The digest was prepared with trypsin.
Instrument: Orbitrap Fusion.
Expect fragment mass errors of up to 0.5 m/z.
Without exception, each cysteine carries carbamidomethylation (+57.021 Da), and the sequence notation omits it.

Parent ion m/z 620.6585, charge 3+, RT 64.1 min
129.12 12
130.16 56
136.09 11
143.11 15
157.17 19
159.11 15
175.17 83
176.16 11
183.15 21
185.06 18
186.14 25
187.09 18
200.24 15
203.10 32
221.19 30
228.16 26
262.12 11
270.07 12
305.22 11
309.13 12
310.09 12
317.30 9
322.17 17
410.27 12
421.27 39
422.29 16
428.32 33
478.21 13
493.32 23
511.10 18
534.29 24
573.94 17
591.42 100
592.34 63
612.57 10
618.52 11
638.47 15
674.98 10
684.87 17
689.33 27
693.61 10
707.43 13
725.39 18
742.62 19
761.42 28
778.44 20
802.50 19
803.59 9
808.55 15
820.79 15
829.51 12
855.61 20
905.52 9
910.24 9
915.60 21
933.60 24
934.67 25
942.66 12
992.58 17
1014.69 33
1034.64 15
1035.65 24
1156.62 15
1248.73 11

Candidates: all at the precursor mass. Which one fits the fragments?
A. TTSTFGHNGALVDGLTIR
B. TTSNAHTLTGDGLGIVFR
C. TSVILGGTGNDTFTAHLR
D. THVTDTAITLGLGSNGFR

Answer B: TTSNAHTLTGDGLGIVFR. Series b and y, matched ions: 4 for A, 15 for B, 1 for C and 6 for D.

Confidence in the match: secure
Peaks accounted for: 175.17: y1, 322.17: y2, 421.27: y3, 534.29: y4, 591.42: y5, 761.42: y7, 933.60: y9, 1034.64: y10, 1248.73: y12, 693.61: y13++, 829.51: y16++, 203.10: b2, 1156.62: b12, 157.17: y1-H2O, 185.06: b2-H2O, 262.12: a3